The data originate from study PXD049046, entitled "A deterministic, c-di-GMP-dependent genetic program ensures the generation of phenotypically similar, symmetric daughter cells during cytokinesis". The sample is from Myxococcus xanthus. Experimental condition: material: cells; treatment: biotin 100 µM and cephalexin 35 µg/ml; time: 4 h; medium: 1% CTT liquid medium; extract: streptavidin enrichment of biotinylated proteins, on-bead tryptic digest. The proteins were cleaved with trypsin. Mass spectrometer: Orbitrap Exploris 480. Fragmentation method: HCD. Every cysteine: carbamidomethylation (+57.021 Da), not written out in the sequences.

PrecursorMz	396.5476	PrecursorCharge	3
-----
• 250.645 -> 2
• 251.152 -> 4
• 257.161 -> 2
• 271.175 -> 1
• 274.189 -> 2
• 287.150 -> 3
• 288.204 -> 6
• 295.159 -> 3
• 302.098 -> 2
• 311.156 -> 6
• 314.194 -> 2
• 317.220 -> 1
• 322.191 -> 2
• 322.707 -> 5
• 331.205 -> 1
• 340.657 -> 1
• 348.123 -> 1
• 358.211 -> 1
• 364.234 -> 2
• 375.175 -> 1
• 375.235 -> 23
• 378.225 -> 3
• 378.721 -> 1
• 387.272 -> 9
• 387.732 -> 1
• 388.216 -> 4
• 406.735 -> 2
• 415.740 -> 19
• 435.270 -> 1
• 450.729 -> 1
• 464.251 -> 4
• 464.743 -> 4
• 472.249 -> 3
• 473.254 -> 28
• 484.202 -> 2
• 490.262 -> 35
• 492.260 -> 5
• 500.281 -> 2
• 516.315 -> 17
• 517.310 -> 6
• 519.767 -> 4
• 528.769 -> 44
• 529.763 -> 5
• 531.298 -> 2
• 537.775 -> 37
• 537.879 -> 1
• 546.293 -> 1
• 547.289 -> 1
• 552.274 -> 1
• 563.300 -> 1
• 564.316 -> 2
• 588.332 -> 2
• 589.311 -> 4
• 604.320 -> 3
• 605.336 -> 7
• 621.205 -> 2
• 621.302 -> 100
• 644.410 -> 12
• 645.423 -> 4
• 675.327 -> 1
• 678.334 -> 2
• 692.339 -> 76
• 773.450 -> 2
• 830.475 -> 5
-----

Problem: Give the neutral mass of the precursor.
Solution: That works out to 1186.621 Da: (m/z − 1.00728) × 3.

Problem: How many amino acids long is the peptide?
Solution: Residue count: 10.

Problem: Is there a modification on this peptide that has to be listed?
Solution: No, there is none to report.

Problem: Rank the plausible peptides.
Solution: IEDGEKEVLR [very high]

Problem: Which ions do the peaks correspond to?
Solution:
y2: 288.20
y3: 387.27
y4: 516.32
y5: 644.41
y5²⁺: 322.71
y6: 773.45
y7: 830.48
y7²⁺: 415.74
y8²⁺: 473.25
y9²⁺: 537.78
y2-NH3: 271.18
y5-NH3²⁺: 314.19
y6-H2O²⁺: 378.23
y6-NH3²⁺: 378.72
y7-H2O²⁺: 406.74
y8-H2O²⁺: 464.25
y8-NH3²⁺: 464.74
y9-H2O²⁺: 528.77
int EDG: 302.10